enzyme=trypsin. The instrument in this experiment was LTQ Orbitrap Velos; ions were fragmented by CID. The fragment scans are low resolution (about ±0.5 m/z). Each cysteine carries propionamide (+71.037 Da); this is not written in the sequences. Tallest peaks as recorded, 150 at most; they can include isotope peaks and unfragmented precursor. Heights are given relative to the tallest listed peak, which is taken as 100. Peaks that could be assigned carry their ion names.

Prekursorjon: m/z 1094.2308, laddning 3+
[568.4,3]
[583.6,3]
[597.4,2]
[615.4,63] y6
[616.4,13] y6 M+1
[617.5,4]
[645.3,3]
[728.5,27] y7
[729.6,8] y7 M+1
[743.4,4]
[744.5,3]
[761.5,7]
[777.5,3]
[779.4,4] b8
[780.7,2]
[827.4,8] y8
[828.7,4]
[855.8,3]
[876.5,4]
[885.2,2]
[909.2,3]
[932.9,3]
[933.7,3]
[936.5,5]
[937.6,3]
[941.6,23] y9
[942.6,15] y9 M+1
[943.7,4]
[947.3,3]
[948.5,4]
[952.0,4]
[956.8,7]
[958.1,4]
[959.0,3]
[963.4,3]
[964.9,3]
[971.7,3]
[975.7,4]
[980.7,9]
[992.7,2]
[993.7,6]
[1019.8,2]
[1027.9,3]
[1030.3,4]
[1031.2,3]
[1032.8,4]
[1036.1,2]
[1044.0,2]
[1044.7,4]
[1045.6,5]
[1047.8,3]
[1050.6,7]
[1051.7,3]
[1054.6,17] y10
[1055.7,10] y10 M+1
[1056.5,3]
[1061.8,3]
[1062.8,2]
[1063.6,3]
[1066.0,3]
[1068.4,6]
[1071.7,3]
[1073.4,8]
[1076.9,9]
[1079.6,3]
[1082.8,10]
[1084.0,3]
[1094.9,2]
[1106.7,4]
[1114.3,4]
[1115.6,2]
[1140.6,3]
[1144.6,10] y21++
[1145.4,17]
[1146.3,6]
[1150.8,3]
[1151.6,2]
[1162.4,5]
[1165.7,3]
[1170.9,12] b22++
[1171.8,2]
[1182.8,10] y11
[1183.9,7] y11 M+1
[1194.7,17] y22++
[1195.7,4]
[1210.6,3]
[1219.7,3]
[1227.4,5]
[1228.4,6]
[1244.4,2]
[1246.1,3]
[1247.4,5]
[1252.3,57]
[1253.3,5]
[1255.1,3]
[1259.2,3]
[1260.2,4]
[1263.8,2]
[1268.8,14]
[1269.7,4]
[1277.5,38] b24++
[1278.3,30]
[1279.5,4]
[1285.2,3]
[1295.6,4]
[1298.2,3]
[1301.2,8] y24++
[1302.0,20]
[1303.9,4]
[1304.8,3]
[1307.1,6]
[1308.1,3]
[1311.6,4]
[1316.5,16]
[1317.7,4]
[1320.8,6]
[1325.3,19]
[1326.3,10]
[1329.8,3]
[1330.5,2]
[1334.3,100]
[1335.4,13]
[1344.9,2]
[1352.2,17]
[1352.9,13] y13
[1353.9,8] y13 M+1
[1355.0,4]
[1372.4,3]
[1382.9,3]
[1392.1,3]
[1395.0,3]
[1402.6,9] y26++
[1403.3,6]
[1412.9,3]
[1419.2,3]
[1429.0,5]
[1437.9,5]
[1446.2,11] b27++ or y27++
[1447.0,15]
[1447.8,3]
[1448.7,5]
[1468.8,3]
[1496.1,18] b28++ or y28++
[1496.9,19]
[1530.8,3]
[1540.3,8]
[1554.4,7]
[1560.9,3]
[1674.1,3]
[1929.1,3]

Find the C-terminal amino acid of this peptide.
Lysine (K).

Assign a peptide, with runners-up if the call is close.
SSDTSTTVDVSLESYKDIGIQLNVIPQVSGK (99%)